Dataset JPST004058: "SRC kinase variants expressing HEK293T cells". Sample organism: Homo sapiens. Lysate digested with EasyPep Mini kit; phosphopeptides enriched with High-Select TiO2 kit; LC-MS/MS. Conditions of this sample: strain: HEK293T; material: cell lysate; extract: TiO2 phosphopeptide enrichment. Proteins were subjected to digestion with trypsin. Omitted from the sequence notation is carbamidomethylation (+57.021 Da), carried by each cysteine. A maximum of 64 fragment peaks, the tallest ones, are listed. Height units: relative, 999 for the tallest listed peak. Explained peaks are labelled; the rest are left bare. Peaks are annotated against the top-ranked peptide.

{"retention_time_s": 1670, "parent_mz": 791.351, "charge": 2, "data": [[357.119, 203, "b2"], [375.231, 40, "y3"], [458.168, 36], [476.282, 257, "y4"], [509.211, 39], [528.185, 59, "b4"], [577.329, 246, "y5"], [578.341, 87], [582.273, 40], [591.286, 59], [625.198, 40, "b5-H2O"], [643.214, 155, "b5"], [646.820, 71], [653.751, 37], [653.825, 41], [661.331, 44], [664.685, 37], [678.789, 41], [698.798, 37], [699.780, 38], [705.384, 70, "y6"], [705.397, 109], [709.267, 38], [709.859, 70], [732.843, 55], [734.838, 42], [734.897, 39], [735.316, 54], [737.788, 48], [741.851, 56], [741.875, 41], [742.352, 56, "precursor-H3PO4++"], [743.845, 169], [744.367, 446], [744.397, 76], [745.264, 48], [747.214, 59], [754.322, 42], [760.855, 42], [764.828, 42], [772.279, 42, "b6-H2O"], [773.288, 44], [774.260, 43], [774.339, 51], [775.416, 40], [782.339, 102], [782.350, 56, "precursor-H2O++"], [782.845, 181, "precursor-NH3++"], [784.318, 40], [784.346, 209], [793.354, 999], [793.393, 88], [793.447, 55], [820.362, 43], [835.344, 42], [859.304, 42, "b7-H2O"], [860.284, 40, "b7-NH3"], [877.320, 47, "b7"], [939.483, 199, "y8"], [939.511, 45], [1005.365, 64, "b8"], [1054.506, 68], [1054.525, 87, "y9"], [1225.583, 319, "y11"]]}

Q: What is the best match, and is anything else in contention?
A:
1) LY(ph)GNDFSQTTISR | very high, 99%

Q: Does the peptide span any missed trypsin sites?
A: Missed cleavages: none.

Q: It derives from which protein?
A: POU domain, class 2, transcription factor 1 (POU2F1, P14859), residues 316 to 328 (other genes whose proteins hold it: 2).

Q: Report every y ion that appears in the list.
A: y3, y4, y5, y6, y8, y9 and y11.

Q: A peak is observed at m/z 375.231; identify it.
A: m/z 375.231: y3, the last 3 residues (ISR), charge 1+.